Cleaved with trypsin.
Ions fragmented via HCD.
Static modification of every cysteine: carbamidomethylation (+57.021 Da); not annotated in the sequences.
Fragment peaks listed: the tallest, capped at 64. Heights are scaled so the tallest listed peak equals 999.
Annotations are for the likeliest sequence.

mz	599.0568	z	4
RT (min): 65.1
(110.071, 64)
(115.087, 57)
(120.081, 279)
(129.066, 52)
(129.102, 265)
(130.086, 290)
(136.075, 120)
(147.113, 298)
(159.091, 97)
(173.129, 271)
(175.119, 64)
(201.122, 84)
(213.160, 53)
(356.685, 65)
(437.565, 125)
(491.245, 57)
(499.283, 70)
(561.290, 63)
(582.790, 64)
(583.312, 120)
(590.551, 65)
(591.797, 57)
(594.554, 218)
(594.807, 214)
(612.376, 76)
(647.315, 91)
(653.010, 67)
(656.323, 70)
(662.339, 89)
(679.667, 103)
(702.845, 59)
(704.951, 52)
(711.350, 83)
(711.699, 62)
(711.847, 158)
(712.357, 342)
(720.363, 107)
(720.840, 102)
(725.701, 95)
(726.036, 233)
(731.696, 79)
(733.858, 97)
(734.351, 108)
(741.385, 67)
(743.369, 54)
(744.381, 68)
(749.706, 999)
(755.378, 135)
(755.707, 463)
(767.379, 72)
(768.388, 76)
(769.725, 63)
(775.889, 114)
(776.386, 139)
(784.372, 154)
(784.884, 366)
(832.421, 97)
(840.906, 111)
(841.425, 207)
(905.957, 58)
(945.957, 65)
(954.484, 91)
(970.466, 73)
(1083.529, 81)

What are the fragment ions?
147.113,y1+ +K
841.425,y6+
437.565,y10+++
720.363,y11++ +E
784.884,y12++ +E
561.290,y13+++ +I
905.957,y14++ +E
970.466,y15++ +E
647.315,y15+++
679.667,y16+++ +P
731.696,y17+++ +R
201.122,b2+ +SL
583.312,b5+ +RPE
712.357,b6+ +E
356.685,b6++
954.484,b8+ +IE
1083.529,b9+ +E
741.385,b12++ +LRE
662.339,b16+++
711.350,b17+++ +F
749.706,b18+++ +D
129.102,y1-H2O+
130.086,y1-NH3+
711.847,y11-NH3++
775.889,y12-H2O++
776.386,y12-NH3++
832.421,y13-H2O++
768.388,b13-NH3++
173.129,a2+
594.554,prec-H2O++++
594.807,prec-NH3++++
120.081,immonium F

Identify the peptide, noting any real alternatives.
SLRPEEIEELREAFREFDK (prob. 0.99)

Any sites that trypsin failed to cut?
No cut occurred after R11 and R15, so the count is 2.

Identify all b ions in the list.
b2, b5, b6, b8, b9, b12, b16, b17 and b18.

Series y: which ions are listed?
y1, y6, y10, y11, y12, y13, y14, y15, y16 and y17.